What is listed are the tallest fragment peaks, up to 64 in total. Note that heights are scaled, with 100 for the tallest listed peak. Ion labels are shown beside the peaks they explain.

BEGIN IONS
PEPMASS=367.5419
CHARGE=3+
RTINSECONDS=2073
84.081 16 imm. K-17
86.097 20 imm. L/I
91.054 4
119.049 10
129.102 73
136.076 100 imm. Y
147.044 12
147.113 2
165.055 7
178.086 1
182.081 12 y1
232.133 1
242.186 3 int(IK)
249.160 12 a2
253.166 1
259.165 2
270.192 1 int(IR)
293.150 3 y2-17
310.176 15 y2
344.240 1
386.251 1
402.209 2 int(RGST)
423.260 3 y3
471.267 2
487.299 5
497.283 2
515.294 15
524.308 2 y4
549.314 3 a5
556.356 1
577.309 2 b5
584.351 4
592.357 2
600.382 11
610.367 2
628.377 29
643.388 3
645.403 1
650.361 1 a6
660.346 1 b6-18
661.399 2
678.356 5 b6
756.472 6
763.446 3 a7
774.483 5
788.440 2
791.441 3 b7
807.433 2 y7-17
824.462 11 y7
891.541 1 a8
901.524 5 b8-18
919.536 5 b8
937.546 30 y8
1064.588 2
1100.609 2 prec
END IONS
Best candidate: YIRGSTIKY
Reliability: 0.99
Other contenders: none
Modifications: none
Formula: C51H81N13O14
Calculated mass: 1099.6026 Da
Precursor mass error: +1.2 ppm
Explained intensity: 56%
Bonds covered: 6 of 8
Protein match: U6 snRNA-associated Sm-like protein LSm4 (LSM4, Q9Y4Z0)
Organism: Homo sapiens
Order taken from the database: R3-S5

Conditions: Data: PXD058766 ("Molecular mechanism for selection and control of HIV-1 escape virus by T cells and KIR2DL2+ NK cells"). Organisms in this study: Homo sapiens and Human immunodeficiency virus 1. The sample: strain: CD4.221-C*12:02; material: B lymphoblastoid cells; treatment: HIV-1 NL4-3 PolV472A infection; genotype: virus Pol V472A mutant; time: 3 days post infection; extract: HLA class I peptides (W6/32 immunoprecipitation); fraction: odd fraction pool. No protease digestion was performed before the peptides were measured. Measurements were performed with Q Exactive HF as the instrument.